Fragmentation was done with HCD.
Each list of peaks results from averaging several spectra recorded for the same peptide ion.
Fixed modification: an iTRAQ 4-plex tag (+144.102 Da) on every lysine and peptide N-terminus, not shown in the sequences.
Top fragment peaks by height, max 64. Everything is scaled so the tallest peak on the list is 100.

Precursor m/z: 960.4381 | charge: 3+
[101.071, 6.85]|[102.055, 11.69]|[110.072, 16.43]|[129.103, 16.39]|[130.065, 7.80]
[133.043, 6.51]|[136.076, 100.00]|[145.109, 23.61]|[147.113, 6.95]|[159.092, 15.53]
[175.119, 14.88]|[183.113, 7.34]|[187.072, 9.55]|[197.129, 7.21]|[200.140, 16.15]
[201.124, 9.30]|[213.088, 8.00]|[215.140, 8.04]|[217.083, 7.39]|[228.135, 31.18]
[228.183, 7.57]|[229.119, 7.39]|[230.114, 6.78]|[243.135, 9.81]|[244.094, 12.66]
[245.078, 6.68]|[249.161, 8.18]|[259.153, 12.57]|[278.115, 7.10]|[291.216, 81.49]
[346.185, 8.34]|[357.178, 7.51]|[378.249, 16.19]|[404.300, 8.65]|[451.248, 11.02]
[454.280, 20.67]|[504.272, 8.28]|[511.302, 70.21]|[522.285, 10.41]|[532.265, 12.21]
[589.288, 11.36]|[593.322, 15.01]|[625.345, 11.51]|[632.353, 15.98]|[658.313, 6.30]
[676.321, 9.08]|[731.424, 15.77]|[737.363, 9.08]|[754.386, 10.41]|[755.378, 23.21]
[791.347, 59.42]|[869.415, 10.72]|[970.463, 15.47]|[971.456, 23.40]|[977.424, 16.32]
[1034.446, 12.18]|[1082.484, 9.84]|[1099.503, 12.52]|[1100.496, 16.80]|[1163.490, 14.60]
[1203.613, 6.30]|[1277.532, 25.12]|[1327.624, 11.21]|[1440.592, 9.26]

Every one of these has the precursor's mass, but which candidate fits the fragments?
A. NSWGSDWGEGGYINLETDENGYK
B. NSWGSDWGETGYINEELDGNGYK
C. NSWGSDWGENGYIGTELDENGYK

(A)
Count of matched b and y ions: 19 for A, 13 for B and 16 for C.

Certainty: 99%
Assignments:
- y1, 291.216
- y2, 454.280
- y3, 511.302
- y4, 625.345
- y5, 754.386
- y6, 869.415
- y7, 970.463
- y8, 1099.503
- b1, 259.153
- b2, 346.185
- b3, 532.265
- b4, 589.288
- b5, 676.321
- b6, 791.347
- b7, 977.424
- b8, 1034.446
- b9, 1163.490
- b11, 1277.532
- b12, 1440.592
- y5-NH3, 737.363
- y8-NH3, 1082.484
- b5-H2O, 658.313
- a3, 504.272
- int(GE), 187.072
- int(IN-CO), 200.140
- int(LE-CO), 215.140
- int(TD), 217.083
- int(IN), 228.135
- int(LE), 243.135
- int(EN), 244.094
- int(DE), 245.078
- int(GGY), 278.115
- int(NLE), 357.178
- immonium E, 102.055
- immonium Y, 136.076
- immonium W, 159.092
- cleaved tag, 145.109
- y8 iso1, 1100.496